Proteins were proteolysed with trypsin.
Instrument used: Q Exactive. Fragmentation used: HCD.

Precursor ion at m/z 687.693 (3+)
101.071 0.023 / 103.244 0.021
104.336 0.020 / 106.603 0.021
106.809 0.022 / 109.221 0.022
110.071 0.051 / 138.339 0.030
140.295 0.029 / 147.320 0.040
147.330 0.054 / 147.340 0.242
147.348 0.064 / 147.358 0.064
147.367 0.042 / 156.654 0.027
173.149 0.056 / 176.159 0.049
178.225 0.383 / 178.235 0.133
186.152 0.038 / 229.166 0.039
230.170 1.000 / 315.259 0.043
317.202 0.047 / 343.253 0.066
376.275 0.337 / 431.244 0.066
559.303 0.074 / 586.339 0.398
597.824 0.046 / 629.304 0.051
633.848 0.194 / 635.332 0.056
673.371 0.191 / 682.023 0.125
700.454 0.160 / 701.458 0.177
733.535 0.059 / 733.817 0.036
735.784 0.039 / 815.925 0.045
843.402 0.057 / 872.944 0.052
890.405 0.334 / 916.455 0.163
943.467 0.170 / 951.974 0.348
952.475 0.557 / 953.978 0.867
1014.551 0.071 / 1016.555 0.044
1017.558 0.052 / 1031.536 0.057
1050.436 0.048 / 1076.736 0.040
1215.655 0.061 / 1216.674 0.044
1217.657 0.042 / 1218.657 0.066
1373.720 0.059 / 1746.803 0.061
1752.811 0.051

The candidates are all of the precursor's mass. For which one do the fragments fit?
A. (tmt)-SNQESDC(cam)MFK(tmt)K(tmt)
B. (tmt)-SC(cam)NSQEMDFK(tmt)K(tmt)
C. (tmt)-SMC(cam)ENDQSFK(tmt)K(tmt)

Option A.

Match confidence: 99%
Annotated peaks:
- y1, 376.275
- y2, 733.535
- y5^2+, 586.339
- y7, 1373.720
- y9^2+, 815.925
- y10^2+, 872.944
- b1, 317.202
- b2, 431.244
- b3, 559.303
- b6, 890.405
- b7, 1050.436
- b10^2+, 843.402
- y6-17^2+, 635.332
- parent-17^3+, 682.023
- imm Q, 101.071
- whole tag, 230.170